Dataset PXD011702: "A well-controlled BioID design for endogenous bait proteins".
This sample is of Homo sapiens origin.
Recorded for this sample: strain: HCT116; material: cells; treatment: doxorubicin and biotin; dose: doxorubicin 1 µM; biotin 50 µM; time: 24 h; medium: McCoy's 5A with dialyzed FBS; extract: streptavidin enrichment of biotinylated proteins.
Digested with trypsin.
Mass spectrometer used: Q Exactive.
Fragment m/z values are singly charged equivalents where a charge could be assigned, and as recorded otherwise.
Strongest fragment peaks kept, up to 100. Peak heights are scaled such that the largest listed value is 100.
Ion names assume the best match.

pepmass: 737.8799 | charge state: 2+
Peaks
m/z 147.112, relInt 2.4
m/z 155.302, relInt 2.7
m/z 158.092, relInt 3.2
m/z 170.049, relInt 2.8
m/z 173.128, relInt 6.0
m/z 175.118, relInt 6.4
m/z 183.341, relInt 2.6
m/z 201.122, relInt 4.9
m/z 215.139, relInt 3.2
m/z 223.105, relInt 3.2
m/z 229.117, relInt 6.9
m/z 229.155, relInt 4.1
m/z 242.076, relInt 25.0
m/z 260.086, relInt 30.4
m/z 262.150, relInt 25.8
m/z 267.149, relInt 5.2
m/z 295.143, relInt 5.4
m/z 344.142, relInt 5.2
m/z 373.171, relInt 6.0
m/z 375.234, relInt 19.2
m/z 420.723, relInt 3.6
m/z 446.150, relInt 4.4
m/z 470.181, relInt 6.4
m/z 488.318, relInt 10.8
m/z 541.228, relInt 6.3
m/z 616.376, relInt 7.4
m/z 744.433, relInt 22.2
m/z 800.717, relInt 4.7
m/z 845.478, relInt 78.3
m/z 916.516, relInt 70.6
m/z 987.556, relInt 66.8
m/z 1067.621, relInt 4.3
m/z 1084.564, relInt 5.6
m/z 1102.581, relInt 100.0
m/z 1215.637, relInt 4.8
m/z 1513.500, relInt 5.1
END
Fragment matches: {"175.12": "y(1) +R", "262.15": "y(2) +S", "375.23": "y(3) +L", "488.32": "y(4) +L", "616.38": "y(5) +Q", "744.43": "y(6) +Q", "845.48": "y(7) +T", "916.52": "y(8) +A", "987.56": "y(9) +A", "1102.58": "y(10) +D", "260.09": "b(3) +GSD", "373.17": "b(4) +L", "158.09": "y(1)-NH3", "1084.56": "y(10)-H2O", "242.08": "b(3)-H2O", "470.18": "b(5)-H2O", "541.23": "b(6)-H2O", "173.13": "LS-CO internal", "201.12": "LS internal", "229.12": "DL internal", "344.14": "DLD internal"}
What it could be:
1) GSDLDAATQQLLSR, confident
Mods: none
Elemental formula: C60H103N19O24
Theoretical neutral mass: 1473.7423 Da
Matched intensity: 90%
Backbone bonds with an ion: 11 of 13
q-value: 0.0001
From protein: ATP synthase F(1) complex subunit alpha, mitochondrial (ATP5F1A, P25705)
Neutral mass: 1473.745 Da
Peptide ends: one end was not made by the enzyme
Stretches of unproven order: G1-D3